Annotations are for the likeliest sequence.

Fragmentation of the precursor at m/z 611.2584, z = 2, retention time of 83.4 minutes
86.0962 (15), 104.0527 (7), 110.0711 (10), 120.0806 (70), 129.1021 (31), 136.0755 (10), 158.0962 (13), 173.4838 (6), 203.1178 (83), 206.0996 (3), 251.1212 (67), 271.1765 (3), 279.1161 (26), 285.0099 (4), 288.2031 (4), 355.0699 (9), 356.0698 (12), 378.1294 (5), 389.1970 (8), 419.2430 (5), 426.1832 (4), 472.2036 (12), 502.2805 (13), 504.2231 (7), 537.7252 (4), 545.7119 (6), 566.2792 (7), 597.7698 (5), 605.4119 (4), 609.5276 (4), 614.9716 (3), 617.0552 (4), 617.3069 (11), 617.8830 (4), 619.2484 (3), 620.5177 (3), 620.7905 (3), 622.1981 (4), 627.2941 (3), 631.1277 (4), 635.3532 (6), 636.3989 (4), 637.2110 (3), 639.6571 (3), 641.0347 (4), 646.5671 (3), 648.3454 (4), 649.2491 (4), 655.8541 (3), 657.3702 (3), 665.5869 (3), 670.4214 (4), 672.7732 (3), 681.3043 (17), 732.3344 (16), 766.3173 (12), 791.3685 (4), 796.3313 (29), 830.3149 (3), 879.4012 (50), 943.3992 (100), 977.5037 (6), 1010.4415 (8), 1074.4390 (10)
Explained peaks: 288.2031 [y2], 419.2430 [y3], 566.2792 [y4], 681.3043 [y5], 796.3313 [y6], 943.3992 [y7], 472.2036 [y7(2+)], 1074.4390 [y8], 537.7252 [y8(2+)], 279.1161 [b2], 426.1832 [b3], 545.7119 [b8(2+)], 271.1765 [y2-NH3], 502.2805 [y4-CH4SO], 617.3069 [y5-CH4SO], 732.3344 [y6-CH4SO], 879.4012 [y7-CH4SO], 1010.4415 [y8-CH4SO], 251.1212 [a2], 378.1294 [internal FDD], 86.0962 [immonium L/I], 104.0527 [immonium M], 120.0806 [immonium F]
Leading candidate: FMFDDM(ox)MRI
Match probability: 0.95
Monoisotopic mass: 1220.5028 Da | Mass error: -0.5 ppm | Share of listed intensity explained: 61% | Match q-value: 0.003

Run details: The biological material was derived from Homo sapiens. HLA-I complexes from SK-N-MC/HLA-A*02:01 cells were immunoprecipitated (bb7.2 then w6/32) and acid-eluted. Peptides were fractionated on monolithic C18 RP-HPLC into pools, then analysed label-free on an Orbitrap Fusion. Experimental condition: run type: fraction series; strain: SK-N-MC expressing HLA-A*02:01; material: cells; health: Ewing sarcoma; treatment: interferon gamma; dose: 100 IU/mL; time: 24 h; extract: HLA class I peptides (bb7.2 immunoprecipitation); fraction: 10. Digestion: none; peptides measured without protease treatment. Measured on Orbitrap Fusion (HCD).